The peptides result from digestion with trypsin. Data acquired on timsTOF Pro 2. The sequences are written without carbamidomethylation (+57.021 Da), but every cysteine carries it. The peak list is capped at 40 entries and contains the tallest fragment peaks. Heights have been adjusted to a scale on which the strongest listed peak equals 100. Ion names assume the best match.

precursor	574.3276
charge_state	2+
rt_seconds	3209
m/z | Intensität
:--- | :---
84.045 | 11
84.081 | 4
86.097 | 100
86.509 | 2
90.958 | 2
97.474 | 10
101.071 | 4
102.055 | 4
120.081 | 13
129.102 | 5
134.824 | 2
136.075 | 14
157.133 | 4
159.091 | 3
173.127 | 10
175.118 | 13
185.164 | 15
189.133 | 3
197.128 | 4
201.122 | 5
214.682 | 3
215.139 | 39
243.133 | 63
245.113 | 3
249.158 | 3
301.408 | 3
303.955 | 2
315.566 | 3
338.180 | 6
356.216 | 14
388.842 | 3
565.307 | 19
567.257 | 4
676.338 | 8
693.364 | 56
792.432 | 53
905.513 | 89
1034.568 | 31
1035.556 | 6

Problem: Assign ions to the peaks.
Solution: 175.118 = y1 | 338.180 = y2 | 565.307 = y4 | 693.364 = y5 | 792.432 = y6 | 905.513 = y7 | 243.133 = b2 | 356.216 = b3 | 676.338 = y5-NH3 | 215.139 = a2 | 84.045 = Imm-E-H2O | 86.097 = Imm-L/I | 101.071 = Imm-Q | 102.055 = Imm-E | 136.075 = Imm-Y

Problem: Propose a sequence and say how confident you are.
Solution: IELVQNLYR
Probability: 0.99

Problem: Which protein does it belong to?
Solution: 60S ribosomal protein L36 (GSPATT00009445001, A0CQN0), residues 92 to 100 (not unique: other genes encoding it, 2).